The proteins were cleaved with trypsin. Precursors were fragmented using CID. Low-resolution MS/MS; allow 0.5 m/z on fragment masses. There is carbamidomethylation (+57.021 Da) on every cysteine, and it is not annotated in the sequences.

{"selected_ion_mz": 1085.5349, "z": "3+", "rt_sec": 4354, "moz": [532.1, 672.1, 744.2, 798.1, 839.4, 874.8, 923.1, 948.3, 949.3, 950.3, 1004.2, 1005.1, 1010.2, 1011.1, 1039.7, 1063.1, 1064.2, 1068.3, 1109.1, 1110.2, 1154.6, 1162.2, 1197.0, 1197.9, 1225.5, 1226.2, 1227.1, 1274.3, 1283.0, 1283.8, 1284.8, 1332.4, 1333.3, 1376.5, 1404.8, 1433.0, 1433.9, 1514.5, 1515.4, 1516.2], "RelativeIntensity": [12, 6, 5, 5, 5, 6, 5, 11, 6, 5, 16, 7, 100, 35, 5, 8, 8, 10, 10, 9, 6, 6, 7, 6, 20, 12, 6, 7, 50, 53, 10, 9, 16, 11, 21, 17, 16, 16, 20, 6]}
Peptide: IIYGGSVN(deam)GGNCAELAKEEDIDGFLVGGASLK
Estimated confidence: likely, 80%
Alternatives: anything else [unlikely, 20%]
Assigned peaks:
y6	532.1
b7-18	672.1
y8	744.2
y16^2	839.4
y17^2	874.8
y10	948.3
y10 isotope	949.3
y30^3	1010.2
b20^2	1039.7
y11	1063.1
y23^2	1197.0
y24^2	1225.5
y25^2	1283.0
y26^2	1332.4
b14-17 or y27^2	1376.5
y28^2	1404.8
y29^2	1433.0
y30^2	1514.5